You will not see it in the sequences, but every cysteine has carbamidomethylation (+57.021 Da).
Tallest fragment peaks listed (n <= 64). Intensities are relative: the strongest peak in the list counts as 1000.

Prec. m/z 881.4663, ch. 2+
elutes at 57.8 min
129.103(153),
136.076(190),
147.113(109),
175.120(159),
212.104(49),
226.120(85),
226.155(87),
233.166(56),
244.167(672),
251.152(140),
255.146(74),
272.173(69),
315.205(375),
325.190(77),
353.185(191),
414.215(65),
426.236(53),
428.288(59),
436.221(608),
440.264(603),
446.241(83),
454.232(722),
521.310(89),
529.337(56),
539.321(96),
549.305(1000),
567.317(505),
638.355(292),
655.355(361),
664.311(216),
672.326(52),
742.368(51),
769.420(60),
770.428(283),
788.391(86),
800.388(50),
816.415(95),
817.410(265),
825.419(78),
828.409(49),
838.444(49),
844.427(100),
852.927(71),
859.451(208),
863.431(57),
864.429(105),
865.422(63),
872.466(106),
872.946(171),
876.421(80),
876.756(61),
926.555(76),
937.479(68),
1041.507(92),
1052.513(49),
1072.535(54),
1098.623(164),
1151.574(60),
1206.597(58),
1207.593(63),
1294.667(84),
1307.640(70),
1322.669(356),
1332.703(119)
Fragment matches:
175.12	y1
272.17	y2
440.26	y4
1098.62	y10
251.15	b2
414.22	b3
664.31	b5
1322.67	b11
255.15	y2-NH3
816.42	y14-NH3^2
1294.67	a11
872.47	parent-H2O^2
872.95	parent-NH3^2
136.08	Y immonium
Likeliest peptide: IHYLDTTTLIEPAPR with a sodium ion in place of a proton (+21.982 Da) (unlocalised)
Posterior probability: 40%
Observed mass: 1760.918 Da

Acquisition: Sample from Homo sapiens. The sample: strain: HEK293T; material: cells; genotype: overexpression of Flag-tagged human RIPK1; treatment: anti-Flag pull-down of Flag-RIPK1; extract: anti-Flag immunoprecipitate, in-gel tryptic digest. Protease: trypsin. The instrument in this experiment was Orbitrap Fusion; ions were fragmented by HCD.